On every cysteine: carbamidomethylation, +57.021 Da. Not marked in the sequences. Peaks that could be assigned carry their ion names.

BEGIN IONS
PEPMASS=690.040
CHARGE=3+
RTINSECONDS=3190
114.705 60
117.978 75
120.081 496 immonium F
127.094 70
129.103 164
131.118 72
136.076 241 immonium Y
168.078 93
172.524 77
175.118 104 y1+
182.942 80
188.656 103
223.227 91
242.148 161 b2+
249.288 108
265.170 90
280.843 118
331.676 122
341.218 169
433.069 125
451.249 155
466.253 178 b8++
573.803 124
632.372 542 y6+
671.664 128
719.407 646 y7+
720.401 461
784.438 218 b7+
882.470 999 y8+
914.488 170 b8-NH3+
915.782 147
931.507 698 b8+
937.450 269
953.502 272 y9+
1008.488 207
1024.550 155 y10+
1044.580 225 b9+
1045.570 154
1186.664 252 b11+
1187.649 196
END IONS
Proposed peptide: LQEVRSAFLAAYSSTVGLR, probable, 90%
Calculated monoisotopic mass: 2067.1113 Da; Source protein: Phosphatidylinositol-3,5-bisphosphate 3-phosphatase MTMR14 (MTMR14, Q8NCE2); Position in protein: 601-619

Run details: Source organism: Homo sapiens. Enzyme used for proteolysis: trypsin. Fragmentation mode: HCD.